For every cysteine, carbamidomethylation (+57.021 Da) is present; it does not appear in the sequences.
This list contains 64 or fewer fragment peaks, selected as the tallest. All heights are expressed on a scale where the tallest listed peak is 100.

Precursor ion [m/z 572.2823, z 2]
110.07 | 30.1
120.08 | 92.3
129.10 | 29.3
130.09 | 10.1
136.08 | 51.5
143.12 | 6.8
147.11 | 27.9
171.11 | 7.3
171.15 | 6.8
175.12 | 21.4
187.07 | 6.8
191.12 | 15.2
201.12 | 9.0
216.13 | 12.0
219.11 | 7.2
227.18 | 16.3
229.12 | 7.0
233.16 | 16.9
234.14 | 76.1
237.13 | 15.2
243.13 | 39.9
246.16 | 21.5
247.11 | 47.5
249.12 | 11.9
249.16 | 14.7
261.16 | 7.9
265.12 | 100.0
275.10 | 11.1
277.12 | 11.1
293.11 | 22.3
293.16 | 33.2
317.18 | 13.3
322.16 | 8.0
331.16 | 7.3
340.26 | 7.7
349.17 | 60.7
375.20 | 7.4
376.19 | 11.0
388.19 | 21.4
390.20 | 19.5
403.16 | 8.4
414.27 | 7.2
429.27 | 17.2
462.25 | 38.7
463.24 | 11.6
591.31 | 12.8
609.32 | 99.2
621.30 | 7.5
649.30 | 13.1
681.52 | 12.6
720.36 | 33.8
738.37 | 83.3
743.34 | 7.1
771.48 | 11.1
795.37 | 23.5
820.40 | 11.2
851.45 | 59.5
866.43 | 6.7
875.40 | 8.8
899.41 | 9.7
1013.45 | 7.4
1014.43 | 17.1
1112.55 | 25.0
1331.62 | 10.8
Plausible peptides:
  EYLEFIDSK [99%]
Calculated mass: 1142.5496 Da
Mass error: +0.4 ppm
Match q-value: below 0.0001
From protein: Uncharacterized protein (g.27681, A0A1B6H3Y2)
Residues: 167-175
Marked peaks: 120.08 Imm-F, 129.10 y1-H2O, 130.09 y1-NH3, 136.08 Imm-Y, 147.11 y1, 201.12 internal ID-CO, 216.13 y2-H2O, 229.12 internal ID, 233.16 internal FI-CO, 234.14 y2, 243.13 internal LE, 249.12 internal EF-CO, 261.16 internal FI, 265.12 a2, 275.10 b2-H2O, 277.12 internal EF, 293.11 b2, 331.16 y3-H2O, 349.17 y3, 376.19 internal FID, 388.19 b3-H2O, 390.20 internal LEF, 462.25 y4, 591.31 y5-H2O, 609.32 y5, 720.36 y6-H2O, 738.37 y6, 851.45 y7

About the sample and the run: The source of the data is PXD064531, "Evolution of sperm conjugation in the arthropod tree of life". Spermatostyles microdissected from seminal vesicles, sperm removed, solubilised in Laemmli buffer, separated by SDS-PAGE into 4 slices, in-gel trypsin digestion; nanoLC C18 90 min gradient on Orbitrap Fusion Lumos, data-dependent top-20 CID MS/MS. Experimental condition: organism: Cuerna striata; material: spermatostyles (pooled from several males); extract: SDS-PAGE gel slice, in-gel tryptic digest; fraction: gel slice 4. Proteins were cut into peptides with trypsin. Which instrument? Orbitrap Fusion Lumos.